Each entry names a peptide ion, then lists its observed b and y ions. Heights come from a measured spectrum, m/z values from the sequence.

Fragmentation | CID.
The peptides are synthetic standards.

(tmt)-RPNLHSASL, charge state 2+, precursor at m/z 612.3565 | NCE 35
219.134, 3 <y2>; 355.729, 7 <b4^2+>; 377.203, 2 <y4>; 386.271, 20 <b1>; 424.259, 62 <b5^2+>; 467.775, 67 <b6^2+>; 483.324, 2 <b2>; 503.293, 96 <b7^2+>
514.262, 13 <y5>; 546.809, 100 <b8^2+>; 597.367, 25 <b3>; 627.346, 2 <y6>; 710.451, 14 <b4>; 838.442, 16 <y8>; 847.510, 13 <b5>; 934.542, 1 <b6>
1005.579, 1 <b7>

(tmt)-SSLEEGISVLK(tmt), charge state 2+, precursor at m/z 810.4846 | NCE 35
317.202, 14 <b1>; 376.276, 62 <y1>; 404.234, 24 <b2>; 489.360, 83 <y2>; 517.318, 26 <b3>; 588.428, 32 <y3>; 646.361, 85 <b4>; 675.460, 92 <y4>
775.404, 76 <b5>; 788.544, 27 <y5>; 832.425, 58 <b6>; 845.566, 100 <y6>; 945.509, 72 <b7>; 974.608, 65 <y7>; 1032.541, 34 <b8>; 1103.651, 37 <y8>
1131.609, 26 <b9>; 1216.735, 21 <y9>; 1244.694, 48 <b10>; 1303.767, 24 <y10>

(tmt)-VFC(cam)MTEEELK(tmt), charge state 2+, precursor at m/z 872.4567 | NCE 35
329.239, 40 <b1>; 376.276, 50 <y1>; 476.307, 32 <b2>; 489.360, 58 <y2>; 618.402, 48 <y3>; 634.807, 1 <y8^2+>; 636.338, 41 <b3>; 747.445, 46 <y4>
767.378, 39 <b4>; 876.488, 5 <y5>; 977.535, 61 <y6>; 997.468, 47 <b6>; 1108.576, 43 <y7>; 1126.511, 48 <b7>; 1255.554, 70 <b8>; 1268.606, 49 <y8>
1368.638, 42 <b9>; 1415.675, 100 <y9>

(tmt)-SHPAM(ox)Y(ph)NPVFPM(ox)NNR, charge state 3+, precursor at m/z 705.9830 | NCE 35
311.679, 2 <b4^2+>; 317.202, 2 <b1>; 324.150, 3 <y5^2+>; 385.197, 5 <b5^2+>; 397.684, 5 <y6^2+>; 403.205, 2 <y3>; 454.261, 16 <b2>; 495.745, 13 <y8^2+>
506.712, 9 <b6^2+>; 550.240, 13 <y4>; 551.314, 3 <b3>; 552.766, 2 <y9^2+>; 563.733, 100 <b7^2+>; 612.260, 26 <b8^2+>; 622.351, 6 <b4>; 647.293, 60 <y5>
661.794, 53 <b9^2+>; 674.281, 27 <y10^2+>; 735.328, 15 <b10^2+>; 747.799, 1 <y11^2+>; 769.386, 2 <b5>; 783.317, 1 <y12^2+>; 794.361, 58 <y6>; 831.844, 9 <y13^2+>
857.372, 2 <b12^2+>; 893.430, 6 <y7>; 971.415, 3 <b14^2+>; 990.483, 24 <y8>; 1012.416, 1 <b6>; 1104.526, 2 <y9>; 1126.459, 13 <b7>; 1322.580, 2 <b9>
1347.555, 1 <y10>

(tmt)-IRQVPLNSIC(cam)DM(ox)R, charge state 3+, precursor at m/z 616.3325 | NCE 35
322.154, 16 <y2>; 525.835, 1 <b7^2+>; 561.258, 1 <y9^2+>; 569.351, 3 <b8^2+>; 597.212, 3 <y4>; 625.893, 3 <b9^2+>; 705.908, 1 <b10^2+>; 726.482, 1 <b4>
763.422, 100 <b11^2+>; 836.939, 1 <b12^2+>

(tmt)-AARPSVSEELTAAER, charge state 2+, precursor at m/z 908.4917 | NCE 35
301.207, 14 <b1>; 304.162, 2 <y2>; 372.244, 11 <b2>; 375.199, 3 <y3>; 446.236, 5 <y4>; 449.769, 1 <b7^2+>; 459.730, 2 <y8^2+>; 514.290, 7 <b8^2+>
528.346, 26 <b3>; 547.283, 8 <y5>; 578.812, 20 <b9^2+>; 625.398, 1 <b4>; 635.354, 19 <b10^2+>; 660.367, 50 <y6>; 685.878, 32 <b11^2+>; 712.430, 33 <b5>
721.396, 40 <b12^2+>; 722.873, 8 <y13^2+>; 756.915, 28 <b13^2+>; 758.392, 9 <y14^2+>; 789.410, 43 <y7>; 811.499, 7 <b6>; 821.436, 60 <b14^2+>; 898.531, 5 <b7>
918.453, 3 <y8>; 1005.485, 12 <y9>; 1027.573, 40 <b8>; 1104.553, 6 <y10>; 1156.616, 42 <b9>; 1191.585, 4 <y11>; 1269.700, 11 <b10>; 1288.638, 100 <y12>
1370.748, 6 <b11>; 1441.785, 8 <b12>; 1512.822, 10 <b13>; 1515.776, 1 <y14>; 1641.865, 50 <b14>

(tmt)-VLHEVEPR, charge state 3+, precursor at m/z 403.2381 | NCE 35
175.119, 6 <y1>; 201.111, 1 <y3^2+>; 272.172, 100 <y2>; 290.194, 55 <b3^2+>; 329.239, 5 <b1>; 354.716, 87 <b4^2+>; 383.696, 7 <y6^2+>; 404.250, 5 <b5^2+>
442.323, 52 <b2>; 468.771, 73 <b6^2+>; 500.283, 37 <y4>; 517.298, 2 <b7^2+>; 579.382, 20 <b3>; 629.325, 34 <y5>; 708.424, 3 <b4>

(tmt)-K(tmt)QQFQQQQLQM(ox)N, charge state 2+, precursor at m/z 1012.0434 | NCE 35
587.428, 9 <b1>; 623.869, 4 <b6^2+>; 687.898, 15 <b7^2+>; 715.487, 5 <b2>; 751.928, 53 <b8^2+>; 808.470, 53 <b9^2+>; 843.545, 9 <b3>; 872.499, 100 <b10^2+>
905.415, 4 <y7>; 946.017, 35 <b11^2+>; 990.614, 13 <b4>; 1118.672, 13 <b5>; 1246.731, 11 <b6>; 1374.789, 11 <b7>; 1502.848, 9 <b8>; 1615.932, 7 <b9>

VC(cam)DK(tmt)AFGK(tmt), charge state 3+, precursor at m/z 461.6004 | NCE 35
260.106, 8 <b2>; 290.686, 2 <y3^2+>; 366.699, 32 <b4^2+>; 375.133, 5 <b3>; 376.276, 13 <y1>; 402.218, 59 <b5^2+>; 433.297, 100 <y2>; 475.752, 50 <b6^2+>
504.834, 11 <y5^2+>; 562.347, 49 <y6^2+>; 580.366, 59 <y3>; 642.363, 5 <y7^2+>; 651.403, 18 <y4>; 732.391, 2 <b4>

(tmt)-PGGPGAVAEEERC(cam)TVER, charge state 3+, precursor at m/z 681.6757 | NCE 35
304.162, 2 <y2>; 384.244, 3 <b2>; 403.230, 4 <y3>; 410.708, 13 <y6^2+>; 441.266, 8 <b3>; 475.230, 24 <y7^2+>; 504.278, 8 <y4>; 538.319, 2 <b4>
539.751, 20 <y8^2+>; 595.340, 10 <b5>; 604.272, 2 <y9^2+>; 639.791, 6 <y10^2+>; 664.308, 14 <y5>; 666.377, 43 <b6>; 689.325, 2 <y11^2+>; 690.359, 5 <b12^2+>
724.844, 2 <y12^2+>; 753.354, 2 <y13^2+>; 765.446, 16 <b7>; 770.375, 3 <b13^2+>; 801.881, 8 <y14^2+>; 820.409, 8 <y6>; 830.391, 7 <y15^2+>; 836.483, 8 <b8>
858.902, 11 <y16^2+>; 870.433, 19 <b15^2+>; 934.954, 100 <b16^2+>; 965.525, 11 <b9>; 1094.568, 12 <b10>; 1207.537, 2 <y9>; 1223.611, 5 <b11>

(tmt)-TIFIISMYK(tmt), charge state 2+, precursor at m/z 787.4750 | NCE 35
331.218, 29 <b1>; 376.276, 28 <y1>; 444.302, 40 <b2>; 492.293, 3 <y6^2+>; 539.339, 46 <y2>; 591.370, 77 <b3>; 670.380, 32 <y3>; 704.454, 84 <b4>
757.412, 100 <y4>; 817.539, 52 <b5>; 870.496, 85 <y5>; 904.570, 26 <b6>; 983.580, 43 <y6>; 1035.611, 8 <b7>; 1130.648, 60 <y7>; 1198.674, 14 <b8>
1243.732, 26 <y8>

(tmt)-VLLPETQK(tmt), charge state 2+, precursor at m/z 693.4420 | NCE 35
329.239, 18 <b1>; 376.276, 6 <y1>; 416.242, 1 <y5^2+>; 442.323, 41 <b2>; 504.334, 3 <y2>; 555.407, 58 <b3>; 605.382, 13 <y3>; 734.425, 3 <y4>
781.502, 6 <b5>; 831.477, 100 <y5>; 882.550, 2 <b6>; 944.561, 19 <y6>; 1010.608, 3 <b7>; 1057.646, 21 <y7>

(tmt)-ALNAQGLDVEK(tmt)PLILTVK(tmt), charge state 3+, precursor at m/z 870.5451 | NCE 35
288.700, 2 <y3^2+>; 301.207, 8 <b1>; 376.276, 27 <y1>; 414.291, 10 <b2>; 458.326, 2 <y6^2+>; 475.344, 8 <y2>; 506.852, 2 <y7^2+>; 528.334, 10 <b3>
576.392, 16 <y3>; 599.371, 8 <b4>; 685.481, 34 <y8^2+>; 689.476, 28 <y4>; 727.430, 14 <b5>; 750.002, 18 <y9^2+>; 784.451, 7 <b6>; 799.536, 100 <y10^2+>
802.560, 15 <y5>; 847.996, 16 <b12^2+>; 897.536, 8 <b7>; 904.538, 13 <b13^2+>; 913.592, 5 <y12^2+>; 915.644, 5 <y6>; 942.103, 9 <y13^2+>; 961.080, 15 <b14^2+>
1006.132, 5 <y14^2+>; 1012.562, 91 <b8>; 1017.622, 22 <b15^2+>; 1041.651, 10 <y15^2+>; 1068.146, 10 <b16^2+>; 1098.672, 18 <y16^2+>; 1111.631, 7 <b9>; 1117.680, 11 <b17^2+>
1155.214, 5 <y17^2+>; 1240.673, 19 <b10>; 1369.955, 3 <y8>; 1498.997, 2 <y9>; 1597.931, 3 <b11>

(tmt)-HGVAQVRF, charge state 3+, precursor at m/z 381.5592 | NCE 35
166.086, 4 <y1>; 184.118, 11 <b1^2+>; 212.629, 15 <b2^2+>; 262.163, 82 <b3^2+>; 275.161, 7 <y4^2+>; 297.682, 49 <b4^2+>; 310.679, 40 <y5^2+>; 322.187, 13 <y2>
360.214, 5 <y6^2+>; 361.711, 33 <b5^2+>; 367.229, 25 <b1>; 411.245, 4 <b6^2+>; 421.256, 56 <y3>; 424.251, 45 <b2>; 489.296, 5 <b7^2+>; 523.319, 55 <b3>
549.314, 58 <y4>; 594.356, 13 <b4>; 620.352, 100 <y5>